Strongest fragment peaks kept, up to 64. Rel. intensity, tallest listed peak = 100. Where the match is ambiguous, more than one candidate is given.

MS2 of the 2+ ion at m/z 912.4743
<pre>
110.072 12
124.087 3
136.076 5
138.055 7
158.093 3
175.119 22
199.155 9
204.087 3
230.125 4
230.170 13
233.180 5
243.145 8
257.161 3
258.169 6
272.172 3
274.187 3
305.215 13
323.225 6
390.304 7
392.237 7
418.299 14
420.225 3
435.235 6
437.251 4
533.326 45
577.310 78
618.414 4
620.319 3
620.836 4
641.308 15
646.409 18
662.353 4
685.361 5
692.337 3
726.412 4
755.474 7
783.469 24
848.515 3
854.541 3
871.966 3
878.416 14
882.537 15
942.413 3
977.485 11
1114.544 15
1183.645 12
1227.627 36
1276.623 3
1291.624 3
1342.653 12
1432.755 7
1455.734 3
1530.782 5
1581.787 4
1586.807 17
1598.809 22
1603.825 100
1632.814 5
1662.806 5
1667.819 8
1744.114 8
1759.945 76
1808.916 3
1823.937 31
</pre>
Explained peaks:
mz,ion
577.310,y5-CH4SO
533.326,b2
1227.627,y10-CH4SO
1823.937,p
783.469,b4
175.119,y1
646.409,b3
1114.544,y9-CH4SO
882.537,b5
641.308,y5
878.416,y7-CH4SO
418.299,b1
305.215,tag ion
1183.645,b7
1342.653,y11-CH4SO
110.072,Imm-H
977.485,y8-CH4SO
390.304,a1
755.474,a4
136.076,Imm-Y
437.251,y3
620.836,b8²⁺
618.414,a3
854.541,a5
692.337,y6-CH4SO
942.413,y7
1291.624,y10
257.161,y2-NH3
420.225,y3-NH3
274.187,y2
158.093,y1-NH3
Best match: [+304.2071]-LDIHVWDGM[+15.9949]YVR
Estimated confidence: 99%
Modifications: a TMTpro tag on the N-terminus and oxidation on M9
Matched intensity: 55%
Bonds covered: 10 of 11
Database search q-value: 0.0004
From protein: Phospholipase A2 inhibitor LNF2-like (LOC103065631, A0A9F2WIF5)
Residues: 78-89
Taxon: Python bivittatus

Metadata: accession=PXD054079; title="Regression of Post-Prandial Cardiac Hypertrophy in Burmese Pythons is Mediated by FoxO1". The sample derives from Python bivittatus. Experimental condition: material: heart ventricle tissue; mixed: pooled feeding timepoints (TMT multiplex). The protein sample was treated with trypsin for digestion. Mass spectrometer used: Q Exactive HF-X. Fragments with a clear isotope pattern were recalculated as singly charged ions.